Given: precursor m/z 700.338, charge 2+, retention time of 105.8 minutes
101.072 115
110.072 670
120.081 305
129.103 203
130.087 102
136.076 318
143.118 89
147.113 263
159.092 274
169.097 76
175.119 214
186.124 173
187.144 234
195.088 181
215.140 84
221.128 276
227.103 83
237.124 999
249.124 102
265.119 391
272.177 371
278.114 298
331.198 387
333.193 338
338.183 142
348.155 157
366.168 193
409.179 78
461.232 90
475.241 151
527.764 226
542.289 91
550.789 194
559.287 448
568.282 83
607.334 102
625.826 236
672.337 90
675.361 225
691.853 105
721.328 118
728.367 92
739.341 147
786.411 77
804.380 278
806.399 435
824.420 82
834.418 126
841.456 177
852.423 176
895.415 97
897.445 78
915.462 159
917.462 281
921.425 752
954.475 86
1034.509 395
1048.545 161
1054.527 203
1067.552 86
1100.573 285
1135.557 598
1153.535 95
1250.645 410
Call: TYTIDMSLHYR
Probability correct: 99%
Not ruled out: none found
Modifications: none
Molecular formula: C62H94N16O19S
Share of listed intensity explained: 42%
Backbone bonds with an ion: 8 of 10
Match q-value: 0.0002
Protein: Methyltransferase type 11 domain-containing protein (LOC424014, A0A8V0YKG3)
Taxon: Gallus gallus
Neutral mass: 1398.661 Da
Peptide ends: one end was not made by the enzyme
Identified fragments:
110.072 immonium H
136.076 immonium Y
175.119 y1
187.144 int. TI-CO
215.140 int. TI
237.124 a2
265.119 b2
338.183 y2
348.155 b3-H2O
366.168 b3
475.241 y3
568.282 y9++
675.361 y5
806.399 y6
921.425 y7
1034.509 y8
1135.557 y9

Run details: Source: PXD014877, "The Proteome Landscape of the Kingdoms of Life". Conditions of this sample: organism: Gallus gallus; fraction: high-pH fraction 7. Digestion enzyme: trypsin. Setup: Q Exactive, HCD.